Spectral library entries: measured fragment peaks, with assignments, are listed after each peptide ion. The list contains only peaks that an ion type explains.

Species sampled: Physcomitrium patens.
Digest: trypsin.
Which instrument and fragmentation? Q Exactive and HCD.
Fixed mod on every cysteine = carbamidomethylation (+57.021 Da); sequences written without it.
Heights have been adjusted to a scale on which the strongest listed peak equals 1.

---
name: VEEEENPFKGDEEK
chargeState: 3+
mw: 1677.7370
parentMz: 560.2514
ms2:
  1063.488: 0.156  # y9
  949.451: 0.272  # y8
  790.339: 0.336  # y13^2
  781.332: 0.234  # y13-H2O^2
  725.825: 0.490  # y12^2
  661.298: 0.154  # y11^2
  532.254: 0.130  # y9^2
  387.188: 0.096  # y3-H2O
  276.154: 0.223  # y2
  258.144: 0.168  # y2-H2O
  229.118: 0.315  # b2
  201.123: 1.000  # a2
  147.112: 0.174  # y1
  130.086: 0.188  # y1-NH3
  129.102: 0.271  # y1-H2O
  120.081: 0.126  # imm. F
  102.055: 0.286  # imm. E
Probability correct: 99%

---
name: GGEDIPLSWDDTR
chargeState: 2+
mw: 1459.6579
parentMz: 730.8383
ms2:
  989.470: 1.000  # y8
  359.120: 0.336  # b4
  341.108: 0.080  # b4-H2O
  276.165: 0.265  # y2
  245.075: 0.079  # int. ED
  244.093: 0.145  # b3
  175.120: 0.090  # y1
  115.051: 0.089  # b2
Probability correct: 99%